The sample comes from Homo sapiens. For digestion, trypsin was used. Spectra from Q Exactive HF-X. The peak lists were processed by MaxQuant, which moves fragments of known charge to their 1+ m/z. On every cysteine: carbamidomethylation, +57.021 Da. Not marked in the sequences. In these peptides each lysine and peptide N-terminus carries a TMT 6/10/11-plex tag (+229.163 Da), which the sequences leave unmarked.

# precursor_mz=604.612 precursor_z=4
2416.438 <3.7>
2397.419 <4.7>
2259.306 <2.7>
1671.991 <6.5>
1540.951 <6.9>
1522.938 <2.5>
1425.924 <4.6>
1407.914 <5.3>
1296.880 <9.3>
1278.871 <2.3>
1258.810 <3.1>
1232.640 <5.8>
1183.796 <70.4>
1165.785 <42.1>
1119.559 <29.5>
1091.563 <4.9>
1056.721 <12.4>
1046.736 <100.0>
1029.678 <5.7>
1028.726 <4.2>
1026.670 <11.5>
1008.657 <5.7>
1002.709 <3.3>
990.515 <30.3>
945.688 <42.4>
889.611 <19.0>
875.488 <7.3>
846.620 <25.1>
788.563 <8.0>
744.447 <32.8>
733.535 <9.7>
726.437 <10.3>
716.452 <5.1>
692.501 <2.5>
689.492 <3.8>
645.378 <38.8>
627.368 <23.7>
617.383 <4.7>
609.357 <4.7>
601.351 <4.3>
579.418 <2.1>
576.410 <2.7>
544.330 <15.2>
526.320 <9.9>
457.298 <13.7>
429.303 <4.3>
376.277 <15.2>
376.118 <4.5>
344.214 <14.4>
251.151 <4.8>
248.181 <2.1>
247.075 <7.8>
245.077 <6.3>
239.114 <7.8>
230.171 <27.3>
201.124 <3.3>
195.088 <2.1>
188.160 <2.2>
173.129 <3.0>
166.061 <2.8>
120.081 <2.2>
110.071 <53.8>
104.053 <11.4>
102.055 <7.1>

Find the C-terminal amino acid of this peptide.
K, that is, lysine.

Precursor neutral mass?
That works out to 2414.419 Da: (m/z − 1.00728) × 4.

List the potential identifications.
* NLSTVMDEIHTVLKK - 99%

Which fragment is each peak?
y5	1046.736
y6	1183.796
Imm-H	110.071
y4	945.688
y6-H2O	1165.785
b4	645.378
b5	744.447
b7	990.515
b8	1119.559
intact tag	230.171
y3	846.620
b4-H2O	627.368
y1	376.277
b3	544.330
b1	344.214
b2	457.298
Imm-M	104.053
b5-H2O	726.437
b3-H2O	526.320
y2	733.535
y7	1296.880
internal-HT	239.114
internal-MD	247.075
b6	875.488
Imm-E	102.055
y9	1540.951
y10	1671.991
internal-DE	245.077
b9	1232.640
y8-H2O	1407.914
a5	716.452
a8	1091.563
internal-IH	251.151
a4	617.383
y8	1425.924
internal-MDE	376.118
a2	429.303
y5-H2O	1028.726
internal-LS	201.124
internal-LS-CO	173.129
y9-H2O	1522.938
y7-H2O	1278.871